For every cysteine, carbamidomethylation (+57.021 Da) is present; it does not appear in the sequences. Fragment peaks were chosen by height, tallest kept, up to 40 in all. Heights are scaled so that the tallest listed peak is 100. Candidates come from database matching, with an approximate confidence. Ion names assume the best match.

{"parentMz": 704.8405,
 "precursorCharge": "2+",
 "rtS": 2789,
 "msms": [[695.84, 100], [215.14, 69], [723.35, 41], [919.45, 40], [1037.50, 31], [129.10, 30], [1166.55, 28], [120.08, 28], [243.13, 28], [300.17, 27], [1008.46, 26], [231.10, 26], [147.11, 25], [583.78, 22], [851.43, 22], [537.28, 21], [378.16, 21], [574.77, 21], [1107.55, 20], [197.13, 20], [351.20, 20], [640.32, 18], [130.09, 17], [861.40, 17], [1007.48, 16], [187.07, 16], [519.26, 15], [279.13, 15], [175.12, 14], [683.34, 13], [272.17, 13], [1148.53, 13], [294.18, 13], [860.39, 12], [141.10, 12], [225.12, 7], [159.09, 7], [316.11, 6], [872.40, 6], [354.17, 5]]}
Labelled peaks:
147.11	y1 +K
294.18	y2 +F
351.20	y3 +G
537.28	y4 +W
723.35	y6 +GE
851.43	y7 +K
1037.50	y9 +GE
519.26	y9²⁺
1166.55	y10 +E
583.78	y10²⁺
640.32	y11²⁺ +L
243.13	b2 +EL
872.40	b8
129.10	y1-H2O
130.09	y1-NH3
1148.53	y10-H2O
574.77	y10-H2O²⁺
225.12	b2-H2O
354.17	b3-H2O
215.14	a2
695.84	p-H2O²⁺
187.07	EG internal
316.11	EGE internal
120.08	immonium F
159.09	immonium W
Top candidate: ELEGEKGEWGFK, 0.99
Modified residues: none; Elemental formula: C64H93N15O21; Calculated mass: 1407.6670 Da; Precursor error: -0.4 ppm; Matched intensity: 68%; Backbone bonds with an ion: 9 of 11; Residues the ladder does not order: G4-E5, G7-E8

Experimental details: Sample from Homo sapiens. Fragmentation type: HCD.